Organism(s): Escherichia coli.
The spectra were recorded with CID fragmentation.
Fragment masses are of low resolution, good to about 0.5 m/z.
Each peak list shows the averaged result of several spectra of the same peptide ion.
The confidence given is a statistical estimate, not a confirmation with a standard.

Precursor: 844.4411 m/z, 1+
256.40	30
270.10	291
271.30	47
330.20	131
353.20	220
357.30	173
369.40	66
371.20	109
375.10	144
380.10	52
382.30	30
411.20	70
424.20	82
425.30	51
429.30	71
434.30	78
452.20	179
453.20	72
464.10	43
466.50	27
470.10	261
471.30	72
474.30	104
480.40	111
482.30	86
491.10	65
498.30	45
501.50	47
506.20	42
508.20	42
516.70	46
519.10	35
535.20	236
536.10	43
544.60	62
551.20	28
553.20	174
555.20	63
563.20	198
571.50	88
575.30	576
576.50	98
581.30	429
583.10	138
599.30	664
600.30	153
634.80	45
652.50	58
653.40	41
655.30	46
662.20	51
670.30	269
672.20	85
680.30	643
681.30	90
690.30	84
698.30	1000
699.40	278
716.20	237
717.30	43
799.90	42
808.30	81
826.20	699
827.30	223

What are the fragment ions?
474.30: y4
575.30: y5 +T
690.30: y6 +D
270.10: b3 +PGD
371.20: b4 +T
599.30: b6 +VE
698.30: b7 +V
353.20: b4-H2O
452.20: b5-H2O
581.30: b6-H2O
680.30: b7-H2O
670.30: a7
453.20: b5-H2O+i
600.30: b6+i
681.30: b7-H2O+i
699.40: b7+i

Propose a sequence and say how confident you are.
PGDTVEVK (very high)

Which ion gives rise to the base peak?
m/z 698.30, ion b7, the first 7 residues (PGDTVEV), charge 1+.

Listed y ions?
y4, y5 and y6.

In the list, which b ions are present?
b3, b4, b6 and b7.